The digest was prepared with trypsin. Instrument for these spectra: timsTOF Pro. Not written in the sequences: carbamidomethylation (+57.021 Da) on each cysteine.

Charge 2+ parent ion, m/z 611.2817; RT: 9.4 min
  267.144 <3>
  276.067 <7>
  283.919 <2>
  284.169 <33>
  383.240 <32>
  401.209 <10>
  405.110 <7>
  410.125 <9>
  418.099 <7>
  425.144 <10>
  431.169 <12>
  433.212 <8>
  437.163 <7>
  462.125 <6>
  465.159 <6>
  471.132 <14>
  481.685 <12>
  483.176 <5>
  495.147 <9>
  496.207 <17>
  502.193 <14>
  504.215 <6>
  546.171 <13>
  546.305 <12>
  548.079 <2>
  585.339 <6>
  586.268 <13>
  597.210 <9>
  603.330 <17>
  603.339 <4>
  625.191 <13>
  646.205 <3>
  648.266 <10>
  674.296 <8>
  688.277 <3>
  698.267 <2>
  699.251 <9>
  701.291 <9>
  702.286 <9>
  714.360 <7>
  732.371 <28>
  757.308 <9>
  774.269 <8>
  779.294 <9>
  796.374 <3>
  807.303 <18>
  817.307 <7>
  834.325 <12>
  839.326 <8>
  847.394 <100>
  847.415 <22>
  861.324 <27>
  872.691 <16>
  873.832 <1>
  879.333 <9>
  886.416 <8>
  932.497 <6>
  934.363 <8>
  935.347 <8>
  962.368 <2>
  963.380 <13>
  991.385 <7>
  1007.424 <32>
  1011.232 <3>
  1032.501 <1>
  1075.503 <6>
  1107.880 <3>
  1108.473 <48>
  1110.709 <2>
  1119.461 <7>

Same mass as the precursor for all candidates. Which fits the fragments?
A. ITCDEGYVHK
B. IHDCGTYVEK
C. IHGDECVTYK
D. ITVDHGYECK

Candidate A.

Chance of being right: 0.99
Ions assigned: y2 = 284.169 | y3 = 383.240 | y4 = 546.305 | y5 = 603.330 | y6 = 732.371 | y7 = 847.394 | y8 = 1007.424 | y8++ = 504.215 | y9 = 1108.473 | b7 = 839.326 | y2-NH3 = 267.144 | y6-H2O = 714.360 | CD internal = 276.067 | CDE internal = 405.110 | CDEG internal = 462.125 | DEGY internal = 465.159